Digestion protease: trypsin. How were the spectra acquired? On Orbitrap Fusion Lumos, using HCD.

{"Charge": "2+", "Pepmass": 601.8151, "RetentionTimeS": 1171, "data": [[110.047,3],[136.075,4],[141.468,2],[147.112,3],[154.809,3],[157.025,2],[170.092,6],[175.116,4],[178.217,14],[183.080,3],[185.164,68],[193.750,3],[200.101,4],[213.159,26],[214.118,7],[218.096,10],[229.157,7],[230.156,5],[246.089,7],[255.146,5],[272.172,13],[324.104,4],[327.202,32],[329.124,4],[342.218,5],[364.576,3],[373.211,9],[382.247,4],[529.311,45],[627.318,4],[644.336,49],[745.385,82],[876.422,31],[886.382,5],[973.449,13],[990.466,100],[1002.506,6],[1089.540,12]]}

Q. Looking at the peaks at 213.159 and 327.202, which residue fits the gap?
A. The step is 114.043; asparagine (N) has residue mass 114.043 and matches it.

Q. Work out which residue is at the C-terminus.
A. Arginine (R).

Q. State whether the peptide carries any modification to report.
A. Modified: yes (deamidation on N6).

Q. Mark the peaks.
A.
175.116	y1
272.172	y2
529.311	y5
644.336	y6
745.385	y7
876.422	y8
990.466	y9
1089.540	y10
213.159	b2
327.202	b3
255.146	y2-NH3
627.318	y6-NH3
973.449	y9-NH3
185.164	a2
214.118	internal VN
218.096	internal NM-CO
246.089	internal NM

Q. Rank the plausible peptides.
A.
1. IVNMTN(+0.98)GVTPR (confidence 99%)

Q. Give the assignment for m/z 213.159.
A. The peak at m/z 213.159 is b2: the first 2 residues (IV), charge 1+.

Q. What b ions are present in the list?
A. b2 and b3.

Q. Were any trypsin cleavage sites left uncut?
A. No missed sites.

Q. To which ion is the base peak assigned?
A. The peak at m/z 990.466 belongs to y9, i.e. the last 9 residues (NMTNGVTPR), charge 1+.